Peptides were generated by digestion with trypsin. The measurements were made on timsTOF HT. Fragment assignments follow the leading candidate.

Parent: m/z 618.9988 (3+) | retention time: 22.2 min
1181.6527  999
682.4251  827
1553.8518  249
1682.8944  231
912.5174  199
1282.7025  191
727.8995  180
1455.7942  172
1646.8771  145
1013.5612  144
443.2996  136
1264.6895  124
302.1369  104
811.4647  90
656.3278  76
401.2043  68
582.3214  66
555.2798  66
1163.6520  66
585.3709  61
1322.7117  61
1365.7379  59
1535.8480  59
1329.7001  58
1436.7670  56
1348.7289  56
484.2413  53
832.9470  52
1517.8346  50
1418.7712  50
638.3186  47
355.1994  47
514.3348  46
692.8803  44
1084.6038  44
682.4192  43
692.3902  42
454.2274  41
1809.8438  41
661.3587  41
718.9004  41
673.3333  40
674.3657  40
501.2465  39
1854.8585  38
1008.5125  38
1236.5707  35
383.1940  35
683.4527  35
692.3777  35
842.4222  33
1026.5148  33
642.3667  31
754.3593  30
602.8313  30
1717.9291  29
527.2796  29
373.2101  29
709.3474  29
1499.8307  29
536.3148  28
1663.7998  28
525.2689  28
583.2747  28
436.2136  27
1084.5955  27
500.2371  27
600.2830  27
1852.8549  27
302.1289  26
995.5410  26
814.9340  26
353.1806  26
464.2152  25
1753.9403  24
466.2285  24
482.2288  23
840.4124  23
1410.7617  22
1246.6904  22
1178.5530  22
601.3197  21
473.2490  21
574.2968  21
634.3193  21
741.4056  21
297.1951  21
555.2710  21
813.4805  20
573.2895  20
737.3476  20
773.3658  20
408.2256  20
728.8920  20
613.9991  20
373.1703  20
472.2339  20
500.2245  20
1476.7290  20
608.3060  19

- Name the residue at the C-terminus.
  Residue: lysine (K).

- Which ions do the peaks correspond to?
  y12 (1181.6527), y7 (682.4251), y16 (1553.8518), y17 (1682.8944), y9 (912.5174), y13 (1282.7025), y15^2+ (727.8995), y10 (1013.5612), y4 (443.2996), y13-18 (1264.6895), b3 (302.1369), y8 (811.4647), b7-18 (656.3278), b4 (401.2043), y12-18^2+ (582.3214), b6-18 (555.2798), y12-18 (1163.6520), y6 (585.3709), y14-18 (1365.7379), y16-18 (1535.8480), y15-18 (1436.7670), y17-18^2+ (832.9470), y5 (514.3348), y14^2+ 13C (692.8803), y11 (1084.6038), b5-18 (454.2274), y15-18^2+ (718.9004), b4-18 (383.1940), y14^2+ (692.3777), b9 (842.4222), b11-18 (1026.5148), a4 (373.2101), int. PATTE (500.2371), y10-18 (995.5410), y18 (1753.9403), b6 (573.2895), int. PAAPA (408.2256), b5 (472.2339)

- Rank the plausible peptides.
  {"TAEVATTPATTEPAAPAKK": "99%"}

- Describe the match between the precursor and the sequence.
  With a calculated m/z of 618.9984, the error comes to +0.6 ppm.